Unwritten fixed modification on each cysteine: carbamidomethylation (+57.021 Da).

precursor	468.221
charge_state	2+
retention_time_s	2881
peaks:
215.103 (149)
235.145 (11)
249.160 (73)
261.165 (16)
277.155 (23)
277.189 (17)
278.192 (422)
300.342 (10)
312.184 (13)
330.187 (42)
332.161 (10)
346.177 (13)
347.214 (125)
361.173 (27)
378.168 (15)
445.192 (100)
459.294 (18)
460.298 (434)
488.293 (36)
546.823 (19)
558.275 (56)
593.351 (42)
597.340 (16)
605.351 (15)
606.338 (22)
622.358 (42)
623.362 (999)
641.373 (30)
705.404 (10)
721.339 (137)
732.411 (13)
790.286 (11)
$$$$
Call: DVYLS(ph)PR(+6) (very high)
Formula: C32[13C]6H61N10O15P | Calculated mass: 934.4257 Da | Observed mass: 934.427 Da
Matched peaks: 215.103 b2 | 249.160 int. YL-CO | 261.165 y2-NH3 | 277.155 int. YL | 278.192 y2 | 312.184 y5-H3PO4(2+) | 347.214 y3-H3PO4 | 361.173 y5(2+) | 378.168 b3 | 445.192 y3 | 460.298 y4-H3PO4 | 558.275 y4 | 623.362 y5-H3PO4 | 721.339 y5

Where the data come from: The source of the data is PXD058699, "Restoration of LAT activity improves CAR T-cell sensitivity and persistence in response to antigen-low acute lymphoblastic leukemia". Sample: Homo sapiens. Digestion of the proteins employed trypsin. Recorded with HCD fragmentation (instrument: Q Exactive HF-X).